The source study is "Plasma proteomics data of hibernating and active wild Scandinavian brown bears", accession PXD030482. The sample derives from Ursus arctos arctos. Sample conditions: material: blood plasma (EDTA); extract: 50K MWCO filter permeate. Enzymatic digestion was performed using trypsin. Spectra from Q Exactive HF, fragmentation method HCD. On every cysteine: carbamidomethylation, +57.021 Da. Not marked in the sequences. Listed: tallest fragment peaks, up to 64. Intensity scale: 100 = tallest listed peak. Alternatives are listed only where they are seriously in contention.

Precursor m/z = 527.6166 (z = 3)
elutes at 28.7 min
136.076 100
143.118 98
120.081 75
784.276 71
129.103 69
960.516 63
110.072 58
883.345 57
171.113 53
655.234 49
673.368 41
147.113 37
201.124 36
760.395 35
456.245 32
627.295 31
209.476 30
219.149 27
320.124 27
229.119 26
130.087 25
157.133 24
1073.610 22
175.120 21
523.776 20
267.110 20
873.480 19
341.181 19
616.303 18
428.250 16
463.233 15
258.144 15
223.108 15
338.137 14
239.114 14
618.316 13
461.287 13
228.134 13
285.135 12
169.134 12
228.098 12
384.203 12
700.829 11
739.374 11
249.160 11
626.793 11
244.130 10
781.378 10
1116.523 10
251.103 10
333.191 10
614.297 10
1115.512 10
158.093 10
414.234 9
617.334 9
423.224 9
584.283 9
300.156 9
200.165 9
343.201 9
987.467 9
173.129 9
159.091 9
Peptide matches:
#1 VASSYLSLSPDKWK - 99%
Modified residues: none
Formula: C73H113N17O22
Precursor mass error: +2.1 ppm
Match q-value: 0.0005
Termini: one end was not made by the enzyme
Residues whose order the peaks leave open: V1-A2, S4-Y5, P10-D11
Fragment matches:
129.103	y1-H2O
130.087	y1-NH3
136.076	Y immonium
143.118	a2
147.113	y1
159.091	W immonium
171.113	b2
258.144	b3
320.124	internal SSY-H2O
333.191	y2
338.137	internal SSY
341.181	internal PDK
461.287	y3
673.368	y5
760.395	y6
873.480	y7
960.516	y8
1073.610	y9